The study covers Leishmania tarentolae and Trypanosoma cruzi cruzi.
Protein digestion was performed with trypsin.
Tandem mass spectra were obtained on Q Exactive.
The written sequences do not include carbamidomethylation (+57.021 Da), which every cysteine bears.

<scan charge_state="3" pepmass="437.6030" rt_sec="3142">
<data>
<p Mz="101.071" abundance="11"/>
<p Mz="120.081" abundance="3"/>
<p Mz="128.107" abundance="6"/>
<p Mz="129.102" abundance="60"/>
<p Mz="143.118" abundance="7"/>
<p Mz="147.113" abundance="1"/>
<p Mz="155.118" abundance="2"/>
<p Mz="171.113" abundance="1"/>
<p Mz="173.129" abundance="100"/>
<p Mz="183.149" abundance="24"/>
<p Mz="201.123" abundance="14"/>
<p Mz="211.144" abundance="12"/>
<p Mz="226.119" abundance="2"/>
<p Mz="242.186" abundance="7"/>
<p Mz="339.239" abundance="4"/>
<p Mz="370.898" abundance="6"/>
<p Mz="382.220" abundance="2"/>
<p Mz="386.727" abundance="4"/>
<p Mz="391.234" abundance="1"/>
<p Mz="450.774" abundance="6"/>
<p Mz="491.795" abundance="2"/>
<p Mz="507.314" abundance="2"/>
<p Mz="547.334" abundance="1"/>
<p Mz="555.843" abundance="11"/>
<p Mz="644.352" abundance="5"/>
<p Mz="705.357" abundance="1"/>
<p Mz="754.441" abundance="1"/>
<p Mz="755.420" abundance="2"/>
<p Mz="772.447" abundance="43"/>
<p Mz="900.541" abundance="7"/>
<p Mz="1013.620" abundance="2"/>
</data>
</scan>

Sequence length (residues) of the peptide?
It contains 11 residues.

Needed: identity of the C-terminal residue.
Lysine (K).

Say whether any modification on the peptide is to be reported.
No, there is none to report.

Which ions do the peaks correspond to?
y1 147.113, y3 391.234, y4 547.334, y6 772.447, y6^2+ 386.727, y7 900.541, y7^2+ 450.774, y8 1013.620, y8^2+ 507.314, y9^2+ 555.843, y9^3+ 370.898, b2 201.123, y1-H2O 129.102, y6-NH3 755.420, a2 173.129, internal PL-CO 183.149, internal PL 211.144, internal PQ 226.119, internal LK 242.186, internal PLK 339.239, internal PQR 382.220, imm. Q 101.071, imm. F 120.081

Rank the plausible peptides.
TVPLKPQRPFK
Confidence: confident, 99%
Runners-up: none